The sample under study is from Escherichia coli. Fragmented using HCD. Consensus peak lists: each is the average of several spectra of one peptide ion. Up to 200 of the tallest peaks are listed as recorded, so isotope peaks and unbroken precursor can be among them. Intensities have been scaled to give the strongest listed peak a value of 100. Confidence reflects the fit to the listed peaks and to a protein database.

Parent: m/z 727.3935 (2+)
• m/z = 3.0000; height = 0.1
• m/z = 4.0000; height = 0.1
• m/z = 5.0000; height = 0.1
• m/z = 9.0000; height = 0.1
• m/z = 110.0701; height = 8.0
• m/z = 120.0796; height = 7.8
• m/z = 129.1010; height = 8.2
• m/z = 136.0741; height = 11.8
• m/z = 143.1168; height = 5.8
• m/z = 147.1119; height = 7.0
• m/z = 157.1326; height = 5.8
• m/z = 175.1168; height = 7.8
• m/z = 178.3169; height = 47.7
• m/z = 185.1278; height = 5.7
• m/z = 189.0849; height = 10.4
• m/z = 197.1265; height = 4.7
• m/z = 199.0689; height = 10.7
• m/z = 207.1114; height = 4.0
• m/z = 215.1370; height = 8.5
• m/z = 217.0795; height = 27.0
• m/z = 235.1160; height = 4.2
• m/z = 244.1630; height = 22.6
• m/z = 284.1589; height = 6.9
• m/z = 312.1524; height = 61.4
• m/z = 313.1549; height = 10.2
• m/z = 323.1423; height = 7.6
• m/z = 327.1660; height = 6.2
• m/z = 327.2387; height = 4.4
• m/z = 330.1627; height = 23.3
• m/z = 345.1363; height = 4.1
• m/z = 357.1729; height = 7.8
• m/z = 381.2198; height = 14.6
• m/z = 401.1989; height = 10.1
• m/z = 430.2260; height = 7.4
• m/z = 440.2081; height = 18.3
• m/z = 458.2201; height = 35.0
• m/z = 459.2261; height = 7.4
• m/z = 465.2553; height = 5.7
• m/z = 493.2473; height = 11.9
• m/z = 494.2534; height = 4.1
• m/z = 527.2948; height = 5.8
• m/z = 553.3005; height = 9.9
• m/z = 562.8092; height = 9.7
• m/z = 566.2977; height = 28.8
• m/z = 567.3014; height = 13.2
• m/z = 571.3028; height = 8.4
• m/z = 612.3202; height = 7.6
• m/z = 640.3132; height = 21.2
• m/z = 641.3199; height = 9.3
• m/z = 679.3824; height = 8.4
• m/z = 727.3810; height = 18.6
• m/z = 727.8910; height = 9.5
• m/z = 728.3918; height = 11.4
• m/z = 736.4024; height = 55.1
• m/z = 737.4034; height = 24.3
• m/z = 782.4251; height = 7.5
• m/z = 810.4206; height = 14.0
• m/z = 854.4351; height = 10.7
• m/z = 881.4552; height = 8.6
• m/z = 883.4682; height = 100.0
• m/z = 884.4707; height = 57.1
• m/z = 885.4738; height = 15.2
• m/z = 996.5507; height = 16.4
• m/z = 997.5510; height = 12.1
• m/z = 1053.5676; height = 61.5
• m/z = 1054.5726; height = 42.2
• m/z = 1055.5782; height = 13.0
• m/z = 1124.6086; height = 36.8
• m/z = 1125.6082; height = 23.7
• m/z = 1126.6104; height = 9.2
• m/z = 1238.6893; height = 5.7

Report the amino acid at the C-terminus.
Lysine [K].

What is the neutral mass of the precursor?
1452.772 Da, calculated as (m/z − 1.00728) × 2.

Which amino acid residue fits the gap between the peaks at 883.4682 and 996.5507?
The separation is 113.0825, consistent with leucine or isoleucine (L/I) at residue mass 113.0841.

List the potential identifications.
- DTLAGIFGIGQHPK [99%]

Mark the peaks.
147.11 -> y1 | 244.16 -> y2 | 381.22 -> y3 | 566.30 -> y5 | 679.38 -> y6 | 736.40 -> y7 | 883.47 -> y8 | 996.55 -> y9 | 1053.57 -> y10 | 527.29 -> y10++ | 1124.61 -> y11 | 562.81 -> y11++ | 217.08 -> b2 | 330.16 -> b3 | 401.20 -> b4 | 458.22 -> b5 | 571.30 -> b6 | 129.10 -> y1-H2O | 199.07 -> b2-H2O | 312.15 -> b3-H2O | 440.21 -> b5-H2O | 189.08 -> a2 | 430.23 -> a5 | 727.38 -> parent++ | 157.13 -> int LA-CO | 185.13 -> int LA | 197.13 -> int TL-H2O | 215.14 -> int TL | 235.12 -> int HP | 323.14 -> int GQH | 110.07 -> H immonium | 120.08 -> F immonium | 313.15 -> b3-H2O isotope | 459.23 -> b5 isotope | 567.30 -> y5 isotope | 727.89 -> parent++ isotope | 728.39 -> parent++ 2nd isotope | 737.40 -> y7 isotope | 884.47 -> y8 isotope | 885.47 -> y8 2nd isotope | 997.55 -> y9 isotope | 1054.57 -> y10 isotope | 1055.58 -> y10 2nd isotope | 1125.61 -> y11 isotope | 1126.61 -> y11 2nd isotope

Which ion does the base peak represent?
Peak at m/z 883.4682, assigned y8: the last 8 residues (FGIGQHPK), charge 1+.

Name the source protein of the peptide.
Glycine--tRNA ligase beta subunit (glyS, P00961), residues 459 to 472.